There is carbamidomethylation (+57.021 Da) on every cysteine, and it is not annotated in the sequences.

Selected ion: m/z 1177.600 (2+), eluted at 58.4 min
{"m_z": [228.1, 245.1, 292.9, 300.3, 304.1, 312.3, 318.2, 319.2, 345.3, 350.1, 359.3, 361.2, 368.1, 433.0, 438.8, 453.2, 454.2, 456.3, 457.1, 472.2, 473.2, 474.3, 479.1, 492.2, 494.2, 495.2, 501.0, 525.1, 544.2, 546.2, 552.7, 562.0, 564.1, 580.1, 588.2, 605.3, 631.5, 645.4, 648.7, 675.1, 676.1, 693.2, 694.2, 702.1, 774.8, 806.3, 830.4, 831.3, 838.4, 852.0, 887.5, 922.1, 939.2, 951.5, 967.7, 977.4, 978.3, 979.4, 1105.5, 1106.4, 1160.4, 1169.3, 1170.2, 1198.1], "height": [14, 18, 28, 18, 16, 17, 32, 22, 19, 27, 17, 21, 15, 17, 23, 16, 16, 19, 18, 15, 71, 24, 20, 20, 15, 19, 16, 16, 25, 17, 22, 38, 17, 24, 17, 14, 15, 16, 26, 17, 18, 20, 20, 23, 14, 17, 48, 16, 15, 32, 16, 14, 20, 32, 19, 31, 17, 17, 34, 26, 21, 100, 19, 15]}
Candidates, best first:
1. EGYETLLNTDLKFELDNLAR | very high
Monoisotopic mass: 2353.1802 Da
Share of listed intensity explained: 29%
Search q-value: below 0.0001
Neutral mass: 2353.185 Da
Labelled peaks: 473.2 -> y4; 588.2 -> y5 +D; 830.4 -> y7 +EL; 977.4 -> y8 +F; 1105.5 -> y9 +K; 774.8 -> y13(2+); 350.1 -> b3 +EGY; 479.1 -> b4 +E; 580.1 -> b5 +T; 693.2 -> b6 +L; 806.3 -> b7 +L; 228.1 -> y2-18; 474.3 -> y4+i; 831.3 -> y7+i; 978.3 -> y8+i; 1106.4 -> y9+i

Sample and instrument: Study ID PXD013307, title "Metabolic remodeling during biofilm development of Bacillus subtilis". The sample under study is from Bacillus subtilis subsp. subtilis NCIB 3610 = ATCC 6051 = DSM 10. The sample: strain: NCIB 3610; material: pellicle biofilm cells; time: 28 h. Proteins were digested with trypsin. Acquired with HCD fragmentation. Fragment m/z values are accurate only to about 0.5.